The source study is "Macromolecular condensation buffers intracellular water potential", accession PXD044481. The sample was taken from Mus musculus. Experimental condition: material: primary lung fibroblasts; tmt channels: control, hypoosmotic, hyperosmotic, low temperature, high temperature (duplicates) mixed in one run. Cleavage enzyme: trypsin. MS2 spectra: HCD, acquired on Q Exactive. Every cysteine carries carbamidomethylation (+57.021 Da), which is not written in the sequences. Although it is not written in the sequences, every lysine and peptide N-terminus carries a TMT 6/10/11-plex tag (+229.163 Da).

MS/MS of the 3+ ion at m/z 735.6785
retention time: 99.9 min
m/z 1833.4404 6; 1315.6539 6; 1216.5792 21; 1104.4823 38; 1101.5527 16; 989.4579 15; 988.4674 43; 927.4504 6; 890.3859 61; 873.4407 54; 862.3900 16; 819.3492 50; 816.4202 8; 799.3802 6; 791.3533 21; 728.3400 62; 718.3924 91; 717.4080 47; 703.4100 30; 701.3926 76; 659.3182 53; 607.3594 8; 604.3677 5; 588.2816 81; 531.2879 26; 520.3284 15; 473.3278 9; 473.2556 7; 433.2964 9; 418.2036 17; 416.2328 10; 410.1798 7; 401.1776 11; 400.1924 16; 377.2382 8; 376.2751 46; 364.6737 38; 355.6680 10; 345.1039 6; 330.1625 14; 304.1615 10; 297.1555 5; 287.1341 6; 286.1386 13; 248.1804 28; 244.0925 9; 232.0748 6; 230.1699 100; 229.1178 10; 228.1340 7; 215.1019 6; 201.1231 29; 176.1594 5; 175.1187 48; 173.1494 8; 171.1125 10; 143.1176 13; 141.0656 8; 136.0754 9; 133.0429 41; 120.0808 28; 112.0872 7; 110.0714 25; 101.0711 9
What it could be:
1) GEGDACAVDIDGDGILNER (0.99)
Molecular formula: C86[13C]4H146N25[15N]O36S; Calculated mass: 2204.0218 Da; Precursor mass error: -3.7 ppm; Share of listed intensity explained: 64%; Cleavages seen: 16 of 18; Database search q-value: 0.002; Protein match: Thrombospondin-1 (Thbs1, P35441); Protein positions: 792-810; Organism: Mus musculus; Specificity: one end was not made by the enzyme
What each peak is:
175.1187	y1
304.1615	y2
418.2036	y3
531.2879	y4
701.3926	y6
816.4202	y7
873.4407	y8
988.4674	y9
1101.5527	y10
1216.5792	y11
1315.6539	y12
416.2328	b2
473.2556	b3
588.2816	b4
659.3182	b5
819.3492	b6
890.3859	b7
989.4579	b8
1104.4823	b9
287.1341	y2-NH3
400.1924	y3-H2O
401.1776	y3-NH3
791.3533	a6
862.3900	a7
143.1176	internal AV-CO
171.1125	internal AV
201.1231	internal DI-CO
215.1019	internal VD
228.1340	internal LN
229.1178	internal DI
232.0748	internal AC
244.0925	internal NE
286.1386	internal AVD
345.1039	internal DGDG
112.0872	imm(R-NH3)
133.0429	imm(C(cam))
230.1699	cleaved tag